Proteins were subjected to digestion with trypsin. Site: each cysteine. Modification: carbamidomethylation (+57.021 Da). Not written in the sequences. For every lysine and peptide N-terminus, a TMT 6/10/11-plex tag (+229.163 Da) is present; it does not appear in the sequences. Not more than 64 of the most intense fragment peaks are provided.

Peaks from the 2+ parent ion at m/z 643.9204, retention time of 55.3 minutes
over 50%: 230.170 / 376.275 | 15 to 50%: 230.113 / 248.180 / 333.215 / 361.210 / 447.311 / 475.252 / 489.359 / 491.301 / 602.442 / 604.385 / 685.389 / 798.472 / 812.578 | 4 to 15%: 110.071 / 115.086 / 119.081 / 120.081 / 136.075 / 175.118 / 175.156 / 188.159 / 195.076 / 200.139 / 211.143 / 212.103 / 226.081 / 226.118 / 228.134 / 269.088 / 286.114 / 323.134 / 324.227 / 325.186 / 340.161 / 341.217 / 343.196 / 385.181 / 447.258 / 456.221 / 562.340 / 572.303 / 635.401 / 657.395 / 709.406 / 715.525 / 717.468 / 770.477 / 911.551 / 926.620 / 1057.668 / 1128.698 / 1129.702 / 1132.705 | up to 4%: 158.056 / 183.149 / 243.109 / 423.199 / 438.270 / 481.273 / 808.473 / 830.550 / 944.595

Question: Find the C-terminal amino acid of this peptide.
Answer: K, that is, lysine.

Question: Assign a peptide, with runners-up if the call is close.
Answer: MNPLIIK (very strong)

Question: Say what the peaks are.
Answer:
183.149 → internal PL-28
211.143 → internal PL
212.103 → internal NP
230.170 → intact tag
324.227 → internal PLI
325.186 → internal NPL
333.215 → a1
361.210 → b1
376.275 → y1
438.270 → internal NPLI
447.258 → a2
475.252 → b2
489.359 → y2
572.303 → b3
602.442 → y3
635.401 → p-17^2+
657.395 → a4
685.389 → b4
715.525 → y4
770.477 → a5
798.472 → b5
812.578 → y5
911.551 → b6
926.620 → y6

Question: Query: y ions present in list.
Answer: y1, y2, y3, y4, y5 and y6.